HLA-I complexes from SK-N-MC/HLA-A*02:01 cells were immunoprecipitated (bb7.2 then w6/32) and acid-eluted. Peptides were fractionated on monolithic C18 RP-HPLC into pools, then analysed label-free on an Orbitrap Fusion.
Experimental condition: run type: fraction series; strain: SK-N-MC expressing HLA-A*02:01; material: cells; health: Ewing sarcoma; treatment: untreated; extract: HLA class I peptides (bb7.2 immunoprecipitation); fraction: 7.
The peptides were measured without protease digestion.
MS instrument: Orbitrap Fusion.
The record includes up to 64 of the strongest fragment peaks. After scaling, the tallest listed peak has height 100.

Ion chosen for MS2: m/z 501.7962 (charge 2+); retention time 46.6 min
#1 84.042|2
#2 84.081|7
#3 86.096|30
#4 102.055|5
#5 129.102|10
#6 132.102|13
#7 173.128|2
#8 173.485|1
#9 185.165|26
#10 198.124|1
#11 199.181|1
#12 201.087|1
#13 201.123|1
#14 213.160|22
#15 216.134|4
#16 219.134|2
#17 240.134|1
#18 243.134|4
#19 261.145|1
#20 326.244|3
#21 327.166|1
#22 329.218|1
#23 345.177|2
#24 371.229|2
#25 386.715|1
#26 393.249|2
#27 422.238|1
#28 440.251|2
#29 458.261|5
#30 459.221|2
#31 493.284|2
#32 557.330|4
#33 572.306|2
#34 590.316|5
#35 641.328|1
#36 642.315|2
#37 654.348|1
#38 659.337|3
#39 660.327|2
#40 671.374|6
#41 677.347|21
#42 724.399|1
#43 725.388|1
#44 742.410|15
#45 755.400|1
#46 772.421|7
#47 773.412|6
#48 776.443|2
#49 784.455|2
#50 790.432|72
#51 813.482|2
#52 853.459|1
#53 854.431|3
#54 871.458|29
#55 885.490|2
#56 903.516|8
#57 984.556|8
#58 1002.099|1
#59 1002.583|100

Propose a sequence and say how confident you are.
VLLSKENSL (high)

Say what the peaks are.
m/z 1002.583: prec+
m/z 790.432: y7+
m/z 86.096: immonium L/I
m/z 185.165: a2+
m/z 213.160: b2+
m/z 677.347: y6+
m/z 132.102: y1+
m/z 903.516: y8+
m/z 84.081: immonium K-NH3
m/z 772.421: y7-H2O+
m/z 773.412: y7-NH3+
m/z 102.055: immonium E
m/z 590.316: y5+
m/z 216.134: int(SK)
m/z 659.337: y6-H2O+
m/z 326.244: b3+
m/z 660.327: y6-NH3+
m/z 572.306: y5-H2O+
m/z 493.284: prec-NH3++
m/z 219.134: y2+
m/z 784.455: b7+
m/z 459.221: int(SKEN)
m/z 345.177: int(SKE)
m/z 201.123: y2-H2O+
m/z 327.166: int(SKE-H2O)
m/z 198.124: int(SK-H2O)
m/z 329.218: int(LSK)
m/z 386.715: y7-H2O++
Probably mixed in: KLESVNAEL [z=2] - y2+ 261.145, b3+ 371.229, b4+ 458.261, b5+ 557.330, b6+ 671.374, b7+ 742.410, b8+ 871.458